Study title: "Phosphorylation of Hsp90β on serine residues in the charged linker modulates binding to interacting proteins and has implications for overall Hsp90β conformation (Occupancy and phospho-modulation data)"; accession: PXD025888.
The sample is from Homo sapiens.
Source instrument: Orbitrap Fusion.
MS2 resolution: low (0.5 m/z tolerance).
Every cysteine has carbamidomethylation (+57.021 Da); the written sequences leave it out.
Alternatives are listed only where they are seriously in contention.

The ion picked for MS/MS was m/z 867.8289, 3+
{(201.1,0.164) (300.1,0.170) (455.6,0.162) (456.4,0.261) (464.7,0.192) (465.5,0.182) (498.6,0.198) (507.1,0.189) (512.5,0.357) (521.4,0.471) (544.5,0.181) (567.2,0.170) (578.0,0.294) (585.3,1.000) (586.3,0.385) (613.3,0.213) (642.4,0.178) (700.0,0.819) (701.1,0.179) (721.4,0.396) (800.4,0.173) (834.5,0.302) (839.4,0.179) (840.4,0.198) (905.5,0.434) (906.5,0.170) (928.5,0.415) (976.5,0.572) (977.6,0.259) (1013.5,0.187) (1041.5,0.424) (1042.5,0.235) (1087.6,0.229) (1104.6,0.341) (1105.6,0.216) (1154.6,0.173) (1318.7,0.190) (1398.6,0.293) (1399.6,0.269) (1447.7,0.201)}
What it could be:
1. EK[Label:13C(6)15N(2)]R[Label:13C(6)15N(4)]PEAAQLLEDVQAALK[Label:13C(6)15N(2)]PFSVK[Label:13C(6)15N(2)] (confidence 0.99)
Elemental formula: C91[13C]24H191N21[15N]10O35
Calculated mass: 2600.4628 Da
Precursor mass error: +0.8 ppm
Intensity explained: 79%
Backbone bonds with an ion: 12 of 22
Source protein: Cysteine--tRNA ligase, cytoplasmic (CARS1, P49589)
Protein's organism: Homo sapiens
Precursor neutral mass: 2600.465 Da
Matched peaks:
{(201.1,0.164)(?) (300.1,0.170)(?) (455.6,0.162)(?) (456.4,0.261)(?) (464.7,0.192)(b8(2+)) (465.5,0.182)(?) (498.6,0.198)(?) (507.1,0.189)(?) (512.5,0.357)(?) (521.4,0.471)(b9(2+)) (544.5,0.181)(?) (567.2,0.170)(y5-H2O) (578.0,0.294)(b10(2+)) (585.3,1.000)(y5) (586.3,0.385)(y5+i) (613.3,0.213)(?) (642.4,0.178)(b11(2+)) (700.0,0.819)(b12(2+)) (701.1,0.179)(?) (721.4,0.396)(y6) (800.4,0.173)(b7) (834.5,0.302)(y7) (839.4,0.179)(?) (840.4,0.198)(b15-NH3(2+) or b15-H2O(2+)) (905.5,0.434)(y8) (906.5,0.170)(y8+i) (928.5,0.415)(b8) (976.5,0.572)(y9) (977.6,0.259)(y9+i) (1013.5,0.187)(a9) (1041.5,0.424)(b9) (1042.5,0.235)(b9+i) (1087.6,0.229)(y10-NH3) (1104.6,0.341)(y10) (1105.6,0.216)(y10+i) (1154.6,0.173)(b10) (1318.7,0.190)(y12) (1398.6,0.293)(b12) (1399.6,0.269)(b12+i) (1447.7,0.201)(y13)}